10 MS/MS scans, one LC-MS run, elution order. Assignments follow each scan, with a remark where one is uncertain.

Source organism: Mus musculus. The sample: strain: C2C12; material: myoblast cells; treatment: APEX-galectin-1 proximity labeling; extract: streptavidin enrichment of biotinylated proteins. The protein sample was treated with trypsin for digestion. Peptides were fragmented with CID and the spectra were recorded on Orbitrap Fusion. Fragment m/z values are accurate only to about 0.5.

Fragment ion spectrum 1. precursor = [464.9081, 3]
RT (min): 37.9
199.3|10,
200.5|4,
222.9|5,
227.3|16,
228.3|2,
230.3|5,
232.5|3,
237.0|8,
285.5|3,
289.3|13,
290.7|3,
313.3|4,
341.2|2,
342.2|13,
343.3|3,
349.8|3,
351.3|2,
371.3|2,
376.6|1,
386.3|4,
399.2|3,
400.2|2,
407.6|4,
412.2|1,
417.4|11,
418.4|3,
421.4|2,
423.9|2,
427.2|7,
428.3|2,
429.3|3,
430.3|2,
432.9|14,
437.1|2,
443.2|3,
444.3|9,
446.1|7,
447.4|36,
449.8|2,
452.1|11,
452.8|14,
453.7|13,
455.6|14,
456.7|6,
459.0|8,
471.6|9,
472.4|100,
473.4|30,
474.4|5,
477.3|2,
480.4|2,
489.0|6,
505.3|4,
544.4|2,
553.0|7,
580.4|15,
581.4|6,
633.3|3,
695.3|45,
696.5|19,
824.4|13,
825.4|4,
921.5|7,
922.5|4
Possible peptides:
#1 NK(tmt)PEDYQGGR	confident
What each peak is: y3 = 289.3 | y5(2+) = 290.7 | y4 = 417.4 | y4 iso1 = 418.4 | a2 = 444.3 | b2 = 472.4 | b2 iso1 = 473.4 | b6(2+) = 489.0 | b7(2+) = 553.0 | y5 = 580.4 | y6 = 695.3 | y6 iso1 = 696.5 | y7 = 824.4 | y7 iso1 = 825.4 | y8 = 921.5 | y8 iso1 = 922.5

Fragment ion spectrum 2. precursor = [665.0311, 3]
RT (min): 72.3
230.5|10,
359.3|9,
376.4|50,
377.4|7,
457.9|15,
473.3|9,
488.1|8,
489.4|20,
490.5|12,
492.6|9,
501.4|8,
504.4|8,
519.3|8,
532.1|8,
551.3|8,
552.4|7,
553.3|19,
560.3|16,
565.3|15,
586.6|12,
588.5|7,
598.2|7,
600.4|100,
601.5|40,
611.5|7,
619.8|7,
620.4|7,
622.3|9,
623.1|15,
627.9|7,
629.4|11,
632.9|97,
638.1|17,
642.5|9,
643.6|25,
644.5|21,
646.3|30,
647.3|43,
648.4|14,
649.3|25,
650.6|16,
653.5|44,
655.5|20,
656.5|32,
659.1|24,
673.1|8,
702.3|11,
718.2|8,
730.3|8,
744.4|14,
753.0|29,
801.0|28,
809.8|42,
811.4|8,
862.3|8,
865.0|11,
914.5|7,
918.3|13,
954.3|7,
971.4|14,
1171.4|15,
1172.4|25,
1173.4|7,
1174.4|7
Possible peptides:
#1 K(tmt)DAQELSQNTC(cam)IK(tmt)	leaning
#2 (tmt)-KDAQELSQNTC(cam)IK(tmt)	doubtful
The fragments leave the site open.
What each peak is (top candidate): y1-17 = 359.3 | y1 = 376.4 | y1 iso1 = 377.4 | b6(2+) = 457.9 | b2 = 473.3 | y2 = 489.4 | b7(2+) = 501.4 | b8(2+) = 565.3 | b9(2+) = 622.3 | y3 = 649.3 | prec-18(3+) = 659.1 | b10(2+) = 673.1 | b11(2+) = 753.0 | b12(2+) = 809.8 | b6 = 914.5

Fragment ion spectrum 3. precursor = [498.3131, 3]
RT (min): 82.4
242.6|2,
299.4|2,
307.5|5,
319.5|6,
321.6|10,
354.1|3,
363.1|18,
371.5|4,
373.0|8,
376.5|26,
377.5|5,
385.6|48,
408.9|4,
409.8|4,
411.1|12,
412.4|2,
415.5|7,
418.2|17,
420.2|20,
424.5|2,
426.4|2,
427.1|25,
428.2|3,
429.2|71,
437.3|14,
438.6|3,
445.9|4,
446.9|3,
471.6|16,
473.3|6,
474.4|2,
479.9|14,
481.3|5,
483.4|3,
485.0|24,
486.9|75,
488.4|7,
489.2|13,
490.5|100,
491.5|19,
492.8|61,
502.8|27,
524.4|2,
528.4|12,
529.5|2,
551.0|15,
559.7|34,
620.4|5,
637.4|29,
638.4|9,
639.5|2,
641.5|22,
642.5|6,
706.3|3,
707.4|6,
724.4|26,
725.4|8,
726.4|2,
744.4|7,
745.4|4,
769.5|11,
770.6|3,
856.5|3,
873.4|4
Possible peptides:
#1 K(tmt)LGIQSFNK(tmt)	leaning
#2 (tmt)-KLGIQSFNK(tmt)	doubtful
The fragments leave the site open.
What each peak is (top candidate): b4(2+) = 321.6 | y4(2+) = 363.1 | b5-18(2+) or y1 = 376.5 | b5(2+) = 385.6 | y5(2+) = 427.1 | b6(2+) = 429.2 | y6(2+) = 483.4 | y2 = 490.5 | y2 iso1 = 491.5 | b7(2+) or y7-18(2+) = 502.8 | b3 = 528.4 | b3 iso1 = 529.5 | b8(2+) = 559.7 | y3-17 = 620.4 | y3 = 637.4 | y3 iso1 = 638.4 | b4 = 641.5 | b4 iso1 = 642.5 | y4 = 724.4 | y4 iso1 = 725.4 | b5 = 769.5 | b5 iso1 = 770.6 | b6 = 856.5

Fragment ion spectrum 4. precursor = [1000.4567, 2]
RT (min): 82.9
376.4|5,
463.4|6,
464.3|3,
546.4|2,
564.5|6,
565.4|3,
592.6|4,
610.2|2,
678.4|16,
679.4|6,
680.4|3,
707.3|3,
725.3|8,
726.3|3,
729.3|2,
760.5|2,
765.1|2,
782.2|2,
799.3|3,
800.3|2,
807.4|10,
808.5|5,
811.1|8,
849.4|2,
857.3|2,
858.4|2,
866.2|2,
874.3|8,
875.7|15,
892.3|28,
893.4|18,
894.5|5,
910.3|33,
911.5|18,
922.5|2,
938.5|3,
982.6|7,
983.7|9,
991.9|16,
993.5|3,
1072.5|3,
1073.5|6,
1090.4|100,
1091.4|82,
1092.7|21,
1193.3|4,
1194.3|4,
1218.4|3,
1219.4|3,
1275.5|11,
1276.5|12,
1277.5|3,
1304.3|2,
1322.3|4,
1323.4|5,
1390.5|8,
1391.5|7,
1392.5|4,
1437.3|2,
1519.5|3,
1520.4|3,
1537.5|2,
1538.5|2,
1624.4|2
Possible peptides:
#1 YSETEDGQPWENTSK(tmt)	confident
What each peak is: y1 = 376.4 | y2 = 463.4 | y2 iso1 = 464.3 | y3 = 564.5 | y3 iso1 = 565.4 | b5 = 610.2 | y4 = 678.4 | y4 iso1 = 679.4 | b6-18 = 707.3 | b6 = 725.3 | b6 iso1 = 726.3 | y11(2+) = 760.5 | b7 = 782.2 | y5 = 807.4 | y5 iso1 = 808.5 | y12(2+) = 811.1 | y13(2+) = 875.7 | b8-18 = 892.3 | b8 = 910.3 | b8 iso1 = 911.5 | y6 = 993.5 | y7-18 = 1072.5 | y7-17 = 1073.5 | y7 = 1090.4 | y7 iso1 = 1091.4 | b10 = 1193.3 | y9 = 1275.5 | y10 = 1390.5 | y10 iso1 = 1391.5 | b13-18 = 1519.5

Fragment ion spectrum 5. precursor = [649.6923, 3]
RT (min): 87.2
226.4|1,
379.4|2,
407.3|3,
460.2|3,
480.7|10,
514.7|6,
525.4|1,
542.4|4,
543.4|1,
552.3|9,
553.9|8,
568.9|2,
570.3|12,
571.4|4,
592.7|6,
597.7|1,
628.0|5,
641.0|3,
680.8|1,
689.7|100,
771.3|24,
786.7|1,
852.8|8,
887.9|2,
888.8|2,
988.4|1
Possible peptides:
#1 ATAYYPSSFPEK(tmt)K(tmt)	confident
What each peak is: b4 = 407.3 | y8(3+) = 460.2 | y4(2+) = 480.7 | y9(3+) = 514.7 | a5 = 542.4 | b5-18 = 552.3 | y5(2+) = 553.9 | y10(3+) = 568.9 | b5 = 570.3 | b5 iso1 = 571.4 | y11(3+) = 592.7 | y7(2+) = 641.0 | y8(2+) = 689.7 | y9(2+) = 771.3 | y10(2+) = 852.8 | y11(2+) = 887.9

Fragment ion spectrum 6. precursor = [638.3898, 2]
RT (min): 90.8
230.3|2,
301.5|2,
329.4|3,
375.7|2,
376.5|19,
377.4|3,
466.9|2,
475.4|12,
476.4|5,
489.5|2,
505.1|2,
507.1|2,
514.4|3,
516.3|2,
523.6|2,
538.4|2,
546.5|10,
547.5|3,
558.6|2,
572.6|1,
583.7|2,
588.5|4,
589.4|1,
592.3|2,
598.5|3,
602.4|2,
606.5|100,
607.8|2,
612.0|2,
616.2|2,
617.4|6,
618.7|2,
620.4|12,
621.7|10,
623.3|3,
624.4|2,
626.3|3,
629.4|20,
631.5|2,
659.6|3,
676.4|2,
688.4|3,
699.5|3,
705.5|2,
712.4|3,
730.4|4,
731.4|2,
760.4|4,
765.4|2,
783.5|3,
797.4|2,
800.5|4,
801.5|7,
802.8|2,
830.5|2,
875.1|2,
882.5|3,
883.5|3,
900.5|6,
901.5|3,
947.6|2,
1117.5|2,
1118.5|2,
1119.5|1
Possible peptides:
#1 VSTEVTLAVK(tmt)	confident
What each peak is: y1 = 376.5 | y1 iso1 = 377.4 | y2 = 475.4 | b5 = 516.3 | y3 = 546.5 | y3 iso1 = 547.5 | b6 = 617.4 | prec-18(2+) = 629.4 | y4 = 659.6 | b7-18 = 712.4 | b7 = 730.4 | b7 iso1 = 731.4 | b8-18 = 783.5 | b8 = 801.5 | b9-18 = 882.5 | b9 = 900.5 | b9 iso1 = 901.5

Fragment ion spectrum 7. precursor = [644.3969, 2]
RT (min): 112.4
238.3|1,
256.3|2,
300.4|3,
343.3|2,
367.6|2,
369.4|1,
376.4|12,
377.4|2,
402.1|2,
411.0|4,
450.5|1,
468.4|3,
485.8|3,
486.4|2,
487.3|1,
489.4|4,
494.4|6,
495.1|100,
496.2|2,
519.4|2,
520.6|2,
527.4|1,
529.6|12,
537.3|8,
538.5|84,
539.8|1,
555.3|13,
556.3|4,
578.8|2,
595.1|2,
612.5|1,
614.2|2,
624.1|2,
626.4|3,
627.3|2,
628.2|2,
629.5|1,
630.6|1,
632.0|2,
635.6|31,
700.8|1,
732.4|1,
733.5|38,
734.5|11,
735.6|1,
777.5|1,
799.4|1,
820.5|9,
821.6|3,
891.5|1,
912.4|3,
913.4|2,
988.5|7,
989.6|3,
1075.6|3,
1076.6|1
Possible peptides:
#1 VLSPASPFLK(tmt)	confident
What each peak is: b3 = 300.4 | y1 = 376.4 | y1 iso1 = 377.4 | y5(2+) = 411.0 | b5 = 468.4 | y7-18(2+) = 485.8 | y2 = 489.4 | y7(2+) = 495.1 | y8-18(2+) = 529.6 | b6-18 = 537.3 | y8(2+) = 538.5 | b6 = 555.3 | b6 iso1 = 556.3 | y9(2+) = 595.1 | prec-18(2+) = 635.6 | y4 = 733.5 | y4 iso1 = 734.5 | y5 = 820.5 | y5 iso1 = 821.6 | b9 = 912.4 | b9 iso1 = 913.4 | y7 = 988.5 | y7 iso1 = 989.6 | y8 = 1075.6 | y8 iso1 = 1076.6

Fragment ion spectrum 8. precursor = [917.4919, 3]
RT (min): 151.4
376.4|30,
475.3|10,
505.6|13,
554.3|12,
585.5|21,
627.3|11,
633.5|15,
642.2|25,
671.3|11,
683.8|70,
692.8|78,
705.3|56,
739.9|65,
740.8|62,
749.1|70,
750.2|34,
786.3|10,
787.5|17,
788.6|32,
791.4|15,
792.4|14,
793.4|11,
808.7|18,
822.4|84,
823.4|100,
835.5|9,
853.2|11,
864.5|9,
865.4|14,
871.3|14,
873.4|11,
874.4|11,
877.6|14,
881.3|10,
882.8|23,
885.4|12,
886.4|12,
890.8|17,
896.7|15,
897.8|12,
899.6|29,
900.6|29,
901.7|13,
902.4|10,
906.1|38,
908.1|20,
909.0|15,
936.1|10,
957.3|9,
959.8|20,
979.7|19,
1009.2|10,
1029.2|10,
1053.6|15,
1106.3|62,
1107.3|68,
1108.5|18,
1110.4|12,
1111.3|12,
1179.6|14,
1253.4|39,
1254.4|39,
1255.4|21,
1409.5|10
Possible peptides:
#1 (tmt)-GRPIISASASLTIFPSMFNPEER as its M+1 isotope	fairly confident
What each peak is: b10(2+) = 585.5 | y10(2+) or y5-17 = 627.3 | b11(2+) = 642.2 | y11(2+) = 683.8 | b12(2+) = 692.8 | b13-18(2+) = 739.9 | b13(2+) = 749.1 | y6 = 791.4 | b14(2+) = 822.4 | b6-18 = 835.5 | b15(2+) = 871.3 | b18(2+) = 1053.6 | y9 = 1106.3 | y10 = 1253.4 | y10 iso1 = 1254.4

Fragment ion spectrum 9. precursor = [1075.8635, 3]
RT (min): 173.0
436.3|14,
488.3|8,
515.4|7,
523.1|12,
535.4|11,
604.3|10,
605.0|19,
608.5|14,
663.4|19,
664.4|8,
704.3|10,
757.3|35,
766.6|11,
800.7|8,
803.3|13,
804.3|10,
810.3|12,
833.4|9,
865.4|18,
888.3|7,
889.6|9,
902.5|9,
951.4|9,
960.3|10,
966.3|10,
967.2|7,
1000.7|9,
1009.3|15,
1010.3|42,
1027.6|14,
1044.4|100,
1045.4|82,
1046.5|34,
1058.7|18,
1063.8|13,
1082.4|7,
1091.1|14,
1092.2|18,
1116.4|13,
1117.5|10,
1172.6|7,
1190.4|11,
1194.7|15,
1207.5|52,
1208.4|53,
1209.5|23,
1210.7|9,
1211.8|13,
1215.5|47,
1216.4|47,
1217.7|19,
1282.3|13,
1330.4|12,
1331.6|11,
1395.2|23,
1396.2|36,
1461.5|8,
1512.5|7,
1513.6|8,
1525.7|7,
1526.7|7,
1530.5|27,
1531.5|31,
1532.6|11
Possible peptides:
#1 (tmt)-ATLDEEDLVDSLSEGDVYPNGLQVNFR as its M+1 isotope	leaning
#2 (tmt)-ATLDEEDLVDSLSEGDVYPN(deam)GLQVNFR	doubtful
Deamidation and a 13C precursor both add about 1 Da.
What each peak is (top candidate): b3 = 515.4 | y10(2+) = 604.3 | y7 = 833.4 | b6 = 888.3 | b15(2+) = 902.5 | b16(2+) = 960.3 | b17(2+) = 1009.3 | y9 = 1044.4 | y9 iso1 = 1045.4 | b18(2+) = 1091.1 | b8 = 1116.4 | b8 iso1 = 1117.5 | y10-17 = 1190.4 | y10 = 1207.5 | b9 = 1215.5 | b10 = 1330.4 | b10 iso1 = 1331.6 | b24(2+) = 1395.2 | y13-17 = 1461.5 | b26(2+) = 1525.7 | b12 = 1530.5 | b12 iso1 = 1531.5

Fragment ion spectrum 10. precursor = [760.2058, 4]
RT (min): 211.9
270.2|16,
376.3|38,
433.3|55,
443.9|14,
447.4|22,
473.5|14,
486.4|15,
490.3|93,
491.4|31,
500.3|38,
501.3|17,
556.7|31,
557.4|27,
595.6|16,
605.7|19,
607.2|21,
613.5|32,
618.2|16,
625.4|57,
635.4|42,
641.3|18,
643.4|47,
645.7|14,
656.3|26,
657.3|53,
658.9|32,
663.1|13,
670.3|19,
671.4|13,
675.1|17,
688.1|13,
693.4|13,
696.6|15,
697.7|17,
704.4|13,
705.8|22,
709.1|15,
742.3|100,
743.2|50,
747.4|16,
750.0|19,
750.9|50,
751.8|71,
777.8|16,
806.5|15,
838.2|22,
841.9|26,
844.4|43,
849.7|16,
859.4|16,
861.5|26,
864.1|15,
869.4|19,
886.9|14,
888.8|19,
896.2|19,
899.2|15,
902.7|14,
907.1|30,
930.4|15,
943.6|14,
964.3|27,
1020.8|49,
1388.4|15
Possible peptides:
#1 (tmt)-DQAVENILLSPLVVASSLGLVSLGGK(tmt)	fairly confident
What each peak is: y1 = 376.3 | y2 = 433.3 | b2 or y3-17 = 473.5 | y3 = 490.3 | y3 iso1 = 491.4 | b4-18 = 625.4 | b4 = 643.4 | y13(2+) = 709.1 | b6-17 = 869.4 | y7 = 902.7 | y17(2+) = 907.1